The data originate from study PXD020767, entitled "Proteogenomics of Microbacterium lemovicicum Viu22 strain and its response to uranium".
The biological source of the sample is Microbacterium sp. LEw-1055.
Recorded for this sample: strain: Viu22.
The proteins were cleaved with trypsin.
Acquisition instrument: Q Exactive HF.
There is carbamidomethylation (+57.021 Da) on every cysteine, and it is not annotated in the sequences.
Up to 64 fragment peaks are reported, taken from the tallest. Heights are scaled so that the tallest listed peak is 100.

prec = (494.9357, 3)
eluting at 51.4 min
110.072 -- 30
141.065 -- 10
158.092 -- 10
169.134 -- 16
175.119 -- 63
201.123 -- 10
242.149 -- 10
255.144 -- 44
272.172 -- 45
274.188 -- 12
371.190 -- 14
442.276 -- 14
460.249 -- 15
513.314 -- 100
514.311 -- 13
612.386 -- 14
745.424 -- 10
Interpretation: IQEVADGGTVGALPR
ID confidence: 90%
Modifications: none
Elemental formula: C63H107N19O22
Precursor error: +1.0 ppm
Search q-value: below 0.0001
Measured neutral mass: 1481.785 Da
Residues the ladder does not order: I1-Q2, V4-T9, G11-L13
Fragment assignments:
158.092: y1-NH3
175.119: y1
201.123: int. TV
242.149: b2
255.144: y2-NH3
272.172: y2
371.190: b3
513.314: y5
612.386: y6